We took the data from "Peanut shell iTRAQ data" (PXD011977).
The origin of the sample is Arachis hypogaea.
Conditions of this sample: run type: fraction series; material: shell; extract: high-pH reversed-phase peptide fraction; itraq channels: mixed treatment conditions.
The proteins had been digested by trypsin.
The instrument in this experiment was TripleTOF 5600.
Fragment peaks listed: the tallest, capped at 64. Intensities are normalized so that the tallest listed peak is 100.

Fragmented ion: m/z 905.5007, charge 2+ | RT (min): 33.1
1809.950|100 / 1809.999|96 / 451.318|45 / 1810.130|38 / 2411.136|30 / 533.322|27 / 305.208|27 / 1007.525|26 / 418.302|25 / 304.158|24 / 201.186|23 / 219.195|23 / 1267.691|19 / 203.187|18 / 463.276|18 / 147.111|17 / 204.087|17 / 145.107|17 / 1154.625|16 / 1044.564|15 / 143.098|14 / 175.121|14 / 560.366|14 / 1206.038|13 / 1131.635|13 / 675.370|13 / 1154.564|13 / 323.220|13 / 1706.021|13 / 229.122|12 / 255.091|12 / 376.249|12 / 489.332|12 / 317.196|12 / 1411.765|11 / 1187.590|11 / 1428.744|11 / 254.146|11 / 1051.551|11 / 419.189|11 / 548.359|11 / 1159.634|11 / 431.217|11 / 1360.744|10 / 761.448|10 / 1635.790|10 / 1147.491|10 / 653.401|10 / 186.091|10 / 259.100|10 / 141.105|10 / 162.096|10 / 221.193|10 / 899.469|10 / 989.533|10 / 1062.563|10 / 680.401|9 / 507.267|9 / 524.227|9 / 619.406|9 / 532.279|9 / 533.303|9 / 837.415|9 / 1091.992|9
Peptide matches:
1) (+304.21)-ALAENEGEGLAK(+304.21), probability 90%
PTMs: an iTRAQ 8-plex tag on the N-terminus and an iTRAQ 8-plex tag on K12 | Molecular formula: C64[13C]14H132N20[15N]2O26 | Monoisotopic mass: 1809.0094 Da | Error: -12.4 ppm | Backbone bonds with an ion: 5 of 11 | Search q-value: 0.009 | Residues the ladder does not order: E4-G7, E8-A11
Labelled peaks: y(1) = 451.32; b(1) = 376.25; b(2) = 489.33; b(3) = 560.37; b(7) = 989.53; parent = 1810.00